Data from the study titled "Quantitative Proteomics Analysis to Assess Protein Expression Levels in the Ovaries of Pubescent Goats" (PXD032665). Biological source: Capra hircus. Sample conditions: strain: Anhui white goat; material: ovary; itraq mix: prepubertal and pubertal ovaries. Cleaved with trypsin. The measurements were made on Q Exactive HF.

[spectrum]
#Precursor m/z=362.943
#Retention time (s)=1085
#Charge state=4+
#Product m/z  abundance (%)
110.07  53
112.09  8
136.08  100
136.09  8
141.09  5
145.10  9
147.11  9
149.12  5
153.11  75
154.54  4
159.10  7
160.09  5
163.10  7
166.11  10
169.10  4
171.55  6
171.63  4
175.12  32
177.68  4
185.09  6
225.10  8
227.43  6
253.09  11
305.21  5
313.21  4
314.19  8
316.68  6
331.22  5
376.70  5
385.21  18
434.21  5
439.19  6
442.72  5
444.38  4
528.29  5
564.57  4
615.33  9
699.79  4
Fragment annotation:
m/z 175.12: y1
m/z 331.22: y2
m/z 166.11: y2²⁺
m/z 316.68: y5²⁺
m/z 385.21: y6²⁺
m/z 442.72: y7²⁺
m/z 313.21: y2-H2O
m/z 314.19: y2-NH3
m/z 528.29: y4-NH3
m/z 376.70: y6-NH3²⁺
m/z 434.21: y7-NH3²⁺
m/z 225.10: int HS
m/z 253.09: int DH
m/z 439.19: int DHSV
m/z 110.07: H immonium
m/z 112.09: R-NH3 immonium
m/z 136.08: Y immonium
Peptide: [iTRAQ8plex]-YPDHSVDRR (very strong)
PTMs: an iTRAQ 8-plex tag on the N-terminus
Intensity explained: 60%
Cleavages seen: 5 of 8
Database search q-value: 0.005